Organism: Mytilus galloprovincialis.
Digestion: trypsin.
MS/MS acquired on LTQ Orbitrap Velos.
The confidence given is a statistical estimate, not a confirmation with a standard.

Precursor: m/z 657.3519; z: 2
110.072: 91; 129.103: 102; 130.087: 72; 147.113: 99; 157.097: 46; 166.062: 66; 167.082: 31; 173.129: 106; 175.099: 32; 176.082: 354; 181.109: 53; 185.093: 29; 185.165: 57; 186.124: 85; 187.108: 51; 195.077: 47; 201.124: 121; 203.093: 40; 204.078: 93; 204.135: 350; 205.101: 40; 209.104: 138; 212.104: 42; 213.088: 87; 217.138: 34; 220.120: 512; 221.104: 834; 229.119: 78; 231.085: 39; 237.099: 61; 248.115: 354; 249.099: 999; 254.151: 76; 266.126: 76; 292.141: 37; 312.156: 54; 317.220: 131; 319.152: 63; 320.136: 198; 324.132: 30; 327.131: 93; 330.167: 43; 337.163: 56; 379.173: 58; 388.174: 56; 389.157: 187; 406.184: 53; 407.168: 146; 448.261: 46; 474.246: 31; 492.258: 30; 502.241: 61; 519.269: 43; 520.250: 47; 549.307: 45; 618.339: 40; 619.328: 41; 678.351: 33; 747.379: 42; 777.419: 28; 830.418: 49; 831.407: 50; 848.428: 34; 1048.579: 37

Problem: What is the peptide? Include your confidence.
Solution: QHASLVETMLGK
Chance of being right: 99%

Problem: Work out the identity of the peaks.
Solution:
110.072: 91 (imm H); 129.103: 102 (y1-H2O); 130.087: 72 (y1-NH3); 147.113: 99 (y1); 157.097: 46 (n/a); 166.062: 66 (n/a); 167.082: 31 (n/a); 173.129: 106 (internal SL-CO); 175.099: 32 (n/a); 176.082: 354 (n/a); 181.109: 53 (internal HA-CO); 185.093: 29 (n/a); 185.165: 57 (n/a); 186.124: 85 (y2-H2O); 187.108: 51 (y2-NH3); 195.077: 47 (n/a); 201.124: 121 (internal SL); 203.093: 40 (n/a); 204.078: 93 (n/a); 204.135: 350 (y2); 205.101: 40 (n/a); 209.104: 138 (internal HA); 212.104: 42 (n/a); 213.088: 87 (n/a); 217.138: 34 (n/a); 220.120: 512 (n/a); 221.104: 834 (n/a); 229.119: 78 (internal VE); 231.085: 39 (n/a); 237.099: 61 (n/a); 248.115: 354 (b2-H2O); 249.099: 999 (b2-NH3); 254.151: 76 (n/a); 266.126: 76 (b2); 292.141: 37 (n/a); 312.156: 54 (internal VET-H2O); 317.220: 131 (y3); 319.152: 63 (b3-H2O); 320.136: 198 (b3-NH3); 324.132: 30 (n/a); 327.131: 93 (n/a); 330.167: 43 (internal VET); 337.163: 56 (b3); 379.173: 58 (n/a); 388.174: 56 (n/a); 389.157: 187 (n/a); 406.184: 53 (b4-H2O); 407.168: 146 (b4-NH3); 448.261: 46 (y4); 474.246: 31 (n/a); 492.258: 30 (n/a); 502.241: 61 (n/a); 519.269: 43 (b5-H2O); 520.250: 47 (b5-NH3); 549.307: 45 (y5); 618.339: 40 (b6-H2O); 619.328: 41 (b6-NH3); 678.351: 33 (y6); 747.379: 42 (b7-H2O); 777.419: 28 (y7); 830.418: 49 (n/a); 831.407: 50 (n/a); 848.428: 34 (b8-H2O); 1048.579: 37 (y10)

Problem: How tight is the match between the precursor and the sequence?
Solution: Expected m/z 657.3477; deviation +6.3 ppm.

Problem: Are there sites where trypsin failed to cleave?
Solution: No.

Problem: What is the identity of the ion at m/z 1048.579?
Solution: The peak at m/z 1048.579 is the ion y10, which here means the last 10 residues (ASLVETMLGK), charge 1+.